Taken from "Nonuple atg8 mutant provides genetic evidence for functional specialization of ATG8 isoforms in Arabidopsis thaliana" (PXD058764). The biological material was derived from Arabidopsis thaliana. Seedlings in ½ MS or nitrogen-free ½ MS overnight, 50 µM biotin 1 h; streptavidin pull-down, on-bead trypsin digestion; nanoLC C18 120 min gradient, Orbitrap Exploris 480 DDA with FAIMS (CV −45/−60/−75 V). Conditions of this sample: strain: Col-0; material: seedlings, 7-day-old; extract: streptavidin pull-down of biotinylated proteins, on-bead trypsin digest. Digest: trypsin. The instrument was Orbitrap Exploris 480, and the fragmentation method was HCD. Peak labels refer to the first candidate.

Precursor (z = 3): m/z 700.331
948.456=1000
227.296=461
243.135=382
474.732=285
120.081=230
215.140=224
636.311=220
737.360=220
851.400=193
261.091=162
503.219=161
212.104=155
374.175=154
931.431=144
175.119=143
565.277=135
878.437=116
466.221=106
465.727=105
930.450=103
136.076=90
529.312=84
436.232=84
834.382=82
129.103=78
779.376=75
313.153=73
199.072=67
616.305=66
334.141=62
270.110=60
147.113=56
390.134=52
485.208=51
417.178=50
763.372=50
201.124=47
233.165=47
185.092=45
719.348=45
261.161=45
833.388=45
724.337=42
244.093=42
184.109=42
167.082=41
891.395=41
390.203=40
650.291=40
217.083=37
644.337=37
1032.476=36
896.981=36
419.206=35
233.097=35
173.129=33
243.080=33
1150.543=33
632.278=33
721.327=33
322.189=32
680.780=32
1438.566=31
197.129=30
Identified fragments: 120.081 (immonium F), 175.119 (y1), 184.109 (internal PN-CO), 199.072 (internal DT-H2O), 212.104 (internal PN), 215.140 (a2), 217.083 (internal DT), 233.097 (internal EM-CO), 233.165 (internal LF-CO), 243.080 (internal EM-H2O), 243.135 (b2), 244.093 (internal EN), 261.091 (internal EM), 261.161 (internal LF), 313.153 (internal TPN), 322.189 (y2), 334.141 (internal FAD), 374.175 (b3), 390.134 (internal EME), 390.203 (internal ELF), 419.206 (y3-NH3), 436.232 (y3), 465.727 (y8-H2O^2), 466.221 (y8-NH3^2), 474.732 (y8^2), 485.208 (b4-H2O), 503.219 (b4), 565.277 (y4), 616.305 (b5), 636.311 (y5), 719.348 (y6-H2O), 737.360 (y6), 763.372 (b6), 833.388 (y7-H2O), 834.382 (y7-NH3), 851.400 (y7), 930.450 (y8-H2O), 931.431 (b8-H2O), 948.456 (y8), 1032.476 (b9-H2O), 1150.543 (y10)
Best hit: IEMELFADTTPNTAENFR
Confidence in the match: 99%
Chemical formula: C91H139N23O32S
Calculated monoisotopic mass: 2097.9677 Da
Explained intensity: 77%
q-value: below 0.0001
From protein: Peptidyl-prolyl cis-trans isomerase CYP18-4 (CYP18-4, Q42406)
Location: 20-37
Species: Arabidopsis thaliana
Observed mass: 2097.971 Da
Order not fixed by the main ion series: I1-E2, A7-D8